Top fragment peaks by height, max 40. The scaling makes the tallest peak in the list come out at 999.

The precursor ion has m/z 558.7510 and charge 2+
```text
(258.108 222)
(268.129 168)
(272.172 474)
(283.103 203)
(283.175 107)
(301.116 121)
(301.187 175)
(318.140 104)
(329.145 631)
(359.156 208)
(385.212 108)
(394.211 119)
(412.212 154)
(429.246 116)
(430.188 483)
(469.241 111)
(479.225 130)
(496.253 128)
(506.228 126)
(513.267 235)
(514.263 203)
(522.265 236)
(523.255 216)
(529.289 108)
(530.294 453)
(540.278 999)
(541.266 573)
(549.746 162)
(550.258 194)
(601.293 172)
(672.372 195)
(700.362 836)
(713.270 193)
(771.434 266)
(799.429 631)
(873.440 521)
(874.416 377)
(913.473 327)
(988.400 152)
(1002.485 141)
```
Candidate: KGAFPDEEHS (0.55)
Labelled peaks:
y(6)+: 713.270
y(9)+: 988.400
b(9)++: 506.228
precursor-H2O++: 549.746

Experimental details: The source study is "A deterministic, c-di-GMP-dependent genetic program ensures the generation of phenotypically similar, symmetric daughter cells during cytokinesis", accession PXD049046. Sample species: Myxococcus xanthus. Protein digestion was performed with trypsin. Which instrument and fragmentation? Orbitrap Exploris 480 and HCD.